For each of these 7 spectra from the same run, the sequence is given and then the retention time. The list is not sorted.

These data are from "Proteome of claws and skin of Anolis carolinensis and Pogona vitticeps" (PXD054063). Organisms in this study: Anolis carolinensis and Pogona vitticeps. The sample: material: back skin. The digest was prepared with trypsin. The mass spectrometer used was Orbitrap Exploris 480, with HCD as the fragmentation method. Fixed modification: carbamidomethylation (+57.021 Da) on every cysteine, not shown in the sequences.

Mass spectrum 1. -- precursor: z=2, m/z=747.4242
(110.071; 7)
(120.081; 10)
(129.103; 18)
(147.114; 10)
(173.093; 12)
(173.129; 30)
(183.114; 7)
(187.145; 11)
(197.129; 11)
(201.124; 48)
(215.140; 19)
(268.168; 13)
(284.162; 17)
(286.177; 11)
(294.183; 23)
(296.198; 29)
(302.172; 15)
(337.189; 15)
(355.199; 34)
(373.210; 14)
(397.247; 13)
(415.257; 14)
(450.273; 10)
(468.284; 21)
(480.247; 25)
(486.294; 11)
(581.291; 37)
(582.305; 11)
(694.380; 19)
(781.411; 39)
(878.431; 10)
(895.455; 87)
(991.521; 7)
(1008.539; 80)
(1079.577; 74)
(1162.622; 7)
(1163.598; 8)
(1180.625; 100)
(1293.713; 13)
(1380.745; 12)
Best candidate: LSITALNSLTGEFK
Confidence in the match: 90%
Labelled peaks: 120.08 -> immonium F, 129.10 -> y1-H2O, 147.11 -> y1, 173.09 -> int(TA), 173.13 -> a2, 183.11 -> b2-H2O, 187.15 -> int(IT-CO), 197.13 -> int(IT-H2O), 201.12 -> b2, 215.14 -> int(IT), 268.17 -> int(ITA-H2O), 284.16 -> int(SIT-H2O), 286.18 -> int(ITA), 294.18 -> y2, 296.20 -> b3-H2O, 302.17 -> int(SIT), 373.21 -> int(SITA), 397.25 -> b4-H2O, 415.26 -> b4, 468.28 -> b5-H2O, 480.25 -> y4, 486.29 -> b5, 581.29 -> y5, 582.31 -> y11-NH3^2+, 694.38 -> y6, 781.41 -> y7, 878.43 -> y8-NH3, 895.46 -> y8, 991.52 -> y9-NH3, 1008.54 -> y9, 1079.58 -> y10, 1162.62 -> y11-H2O, 1163.60 -> y11-NH3, 1180.63 -> y11, 1293.71 -> y12, 1380.75 -> y13
Retention time: 93.5 min

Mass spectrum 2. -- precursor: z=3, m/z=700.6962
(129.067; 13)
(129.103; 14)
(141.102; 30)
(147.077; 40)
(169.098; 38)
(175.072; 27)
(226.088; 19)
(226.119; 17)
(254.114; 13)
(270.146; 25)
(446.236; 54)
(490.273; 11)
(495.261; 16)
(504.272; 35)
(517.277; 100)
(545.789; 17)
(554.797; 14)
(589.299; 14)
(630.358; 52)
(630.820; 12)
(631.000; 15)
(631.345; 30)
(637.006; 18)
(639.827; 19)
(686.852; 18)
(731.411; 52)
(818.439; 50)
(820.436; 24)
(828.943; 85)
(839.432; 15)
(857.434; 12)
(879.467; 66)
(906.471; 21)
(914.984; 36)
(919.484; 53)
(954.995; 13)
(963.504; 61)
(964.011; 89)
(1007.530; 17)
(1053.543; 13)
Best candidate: SSPATPRPSTAQTSTLASSPR
Confidence in the match: 99%
Labelled peaks: 141.10 -> int(PA-CO), 147.08 -> a2, 169.10 -> int(PA), 175.07 -> b2, 254.11 -> b3-H2O, 270.15 -> int(PAT), 446.24 -> y4, 517.28 -> y5, 630.36 -> y6, 731.41 -> y7, 818.44 -> y8, 820.44 -> y16-NH3^2+, 828.94 -> y16^2+, 879.47 -> y17^2+, 906.47 -> y18-NH3^2+, 914.98 -> y18^2+, 919.48 -> y9, 955.00 -> y19-NH3^2+, 963.50 -> y19^2+, 964.01 -> y19^2+ isotope, 1053.54 -> b11
Retention time: 28.8 min

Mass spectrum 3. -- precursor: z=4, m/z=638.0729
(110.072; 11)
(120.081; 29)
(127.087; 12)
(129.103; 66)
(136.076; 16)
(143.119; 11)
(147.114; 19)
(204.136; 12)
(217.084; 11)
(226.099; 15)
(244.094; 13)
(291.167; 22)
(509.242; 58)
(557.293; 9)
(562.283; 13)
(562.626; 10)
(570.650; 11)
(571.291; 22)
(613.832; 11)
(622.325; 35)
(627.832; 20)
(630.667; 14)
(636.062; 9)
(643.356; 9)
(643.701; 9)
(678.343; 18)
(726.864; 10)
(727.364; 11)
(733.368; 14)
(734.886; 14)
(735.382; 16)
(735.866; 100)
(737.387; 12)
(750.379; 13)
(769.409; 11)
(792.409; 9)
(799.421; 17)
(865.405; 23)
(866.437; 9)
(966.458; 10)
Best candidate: RENKNLQEEITDLTDQISMSGK
Confidence in the match: 99%
Labelled peaks: 129.10 -> y1-H2O, 147.11 -> y1, 204.14 -> y2, 217.08 -> int(TD), 244.09 -> int(EN), 291.17 -> y3, 509.24 -> y5, 562.28 -> b14^3+, 571.29 -> b9^2+, 622.33 -> y6, 627.83 -> b10^2+, 678.34 -> b11^2+, 726.86 -> b12-H2O^2+, 727.36 -> b12-H2O^2+ isotope, 733.37 -> y7-NH3, 735.87 -> b12^2+, 750.38 -> y7, 792.41 -> b13^2+, 865.41 -> y8, 866.44 -> b7-NH3, 966.46 -> y9
Retention time: 87.7 min

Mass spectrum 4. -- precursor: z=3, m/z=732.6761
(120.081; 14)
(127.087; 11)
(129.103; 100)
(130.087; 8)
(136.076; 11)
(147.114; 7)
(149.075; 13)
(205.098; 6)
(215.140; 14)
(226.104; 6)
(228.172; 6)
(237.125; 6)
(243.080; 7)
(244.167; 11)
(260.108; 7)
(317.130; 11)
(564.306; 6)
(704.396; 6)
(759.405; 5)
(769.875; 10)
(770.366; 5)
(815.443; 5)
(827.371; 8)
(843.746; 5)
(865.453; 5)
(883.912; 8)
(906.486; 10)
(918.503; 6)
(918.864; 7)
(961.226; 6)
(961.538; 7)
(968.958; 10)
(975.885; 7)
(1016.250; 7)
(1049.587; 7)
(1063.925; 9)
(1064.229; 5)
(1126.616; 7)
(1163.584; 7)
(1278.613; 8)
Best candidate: MQGLIDEMDQEFNDRINK
Confidence in the match: 99%
Labelled peaks: 120.08 -> immonium F, 129.10 -> y1-H2O, 130.09 -> y1-NH3, 147.11 -> y1, 243.08 -> b2-NH3, 260.11 -> b2, 317.13 -> b3, 827.37 -> y13^2+, 883.91 -> y14^2+, 906.49 -> y7, 968.96 -> y16^2+, 1163.58 -> y9, 1278.61 -> y10
Retention time: 83.9 min

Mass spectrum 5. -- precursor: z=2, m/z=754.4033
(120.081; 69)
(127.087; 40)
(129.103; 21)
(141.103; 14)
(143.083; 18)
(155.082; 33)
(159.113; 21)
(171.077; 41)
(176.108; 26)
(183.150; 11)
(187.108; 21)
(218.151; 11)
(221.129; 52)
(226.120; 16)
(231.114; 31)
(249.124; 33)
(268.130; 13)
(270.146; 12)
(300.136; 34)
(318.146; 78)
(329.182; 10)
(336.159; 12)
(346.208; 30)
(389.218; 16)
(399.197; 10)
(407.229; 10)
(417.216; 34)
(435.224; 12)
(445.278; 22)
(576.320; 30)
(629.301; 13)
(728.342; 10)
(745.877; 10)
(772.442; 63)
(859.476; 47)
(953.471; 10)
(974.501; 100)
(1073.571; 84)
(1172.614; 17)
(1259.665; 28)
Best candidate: FTSVVDSPVMVQAK
Confidence in the match: 99%
Labelled peaks: 120.08 -> immonium F, 129.10 -> y1-H2O, 159.11 -> int(SV-CO), 187.11 -> int(SV), 218.15 -> y2, 221.13 -> a2, 231.11 -> b2-H2O, 249.12 -> b2, 318.15 -> b3-H2O, 329.18 -> y3-NH3, 336.16 -> b3, 346.21 -> y3, 407.23 -> a4, 417.22 -> b4-H2O, 435.22 -> b4, 445.28 -> y4, 576.32 -> y5, 772.44 -> y7, 859.48 -> y8, 974.50 -> y9, 1073.57 -> y10, 1259.67 -> y12
Retention time: 60.7 min

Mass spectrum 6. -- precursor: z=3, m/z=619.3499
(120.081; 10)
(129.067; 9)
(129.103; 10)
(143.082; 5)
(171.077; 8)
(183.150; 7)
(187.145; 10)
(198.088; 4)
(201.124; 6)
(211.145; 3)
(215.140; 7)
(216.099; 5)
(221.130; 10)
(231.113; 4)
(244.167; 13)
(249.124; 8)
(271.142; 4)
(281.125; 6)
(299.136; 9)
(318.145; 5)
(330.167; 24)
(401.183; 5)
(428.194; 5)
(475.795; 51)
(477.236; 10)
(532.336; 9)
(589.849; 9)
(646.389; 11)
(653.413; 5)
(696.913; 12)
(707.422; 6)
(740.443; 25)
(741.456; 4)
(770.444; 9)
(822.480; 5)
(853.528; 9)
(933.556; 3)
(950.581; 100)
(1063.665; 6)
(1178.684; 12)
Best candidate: AGSTFTIDIPISGRPVPK
Confidence in the match: 99%
Labelled peaks: 120.08 -> immonium F, 129.07 -> b2, 129.10 -> y1-H2O, 183.15 -> int(IP-CO), 187.15 -> int(TI-CO), 198.09 -> b3-H2O, 201.12 -> int(IS), 211.15 -> int(IP), 215.14 -> int(TI), 216.10 -> b3, 221.13 -> int(TF-CO), 231.11 -> int(TF-H2O), 244.17 -> y2, 249.12 -> int(TF), 299.14 -> b4-H2O, 330.17 -> int(TID), 475.80 -> y9^2+, 477.24 -> int(FTID), 532.34 -> y10^2+, 589.85 -> y11^2+, 646.39 -> y12^2+, 653.41 -> y6, 696.91 -> y13^2+, 740.44 -> y7, 770.44 -> y14^2+, 853.53 -> y8, 933.56 -> y9-NH3, 950.58 -> y9, 1063.67 -> y10, 1178.68 -> y11
Retention time: 75.8 min

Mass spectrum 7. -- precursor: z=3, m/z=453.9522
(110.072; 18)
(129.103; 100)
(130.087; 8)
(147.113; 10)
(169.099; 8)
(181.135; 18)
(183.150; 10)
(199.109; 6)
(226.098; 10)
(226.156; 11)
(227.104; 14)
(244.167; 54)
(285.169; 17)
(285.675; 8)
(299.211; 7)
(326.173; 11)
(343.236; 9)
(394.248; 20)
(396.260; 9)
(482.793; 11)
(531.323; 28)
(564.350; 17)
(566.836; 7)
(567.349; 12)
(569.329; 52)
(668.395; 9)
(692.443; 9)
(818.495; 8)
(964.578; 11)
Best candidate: KVAPPAKVPEVPK
Confidence in the match: 99%
Labelled peaks: 129.10 -> y1-H2O, 130.09 -> y1-NH3, 147.11 -> y1, 169.10 -> int(AP), 199.11 -> int(PE-CO), 226.16 -> y2-H2O, 227.10 -> int(PE), 244.17 -> y2, 285.17 -> y5^2+, 299.21 -> b3, 326.17 -> int(VPE), 343.24 -> y3, 396.26 -> b4, 482.79 -> y9^2+, 531.32 -> y10^2+, 564.35 -> b6, 566.84 -> y11^2+, 569.33 -> y5, 668.40 -> y6, 692.44 -> b7, 964.58 -> y9
Retention time: 31.2 min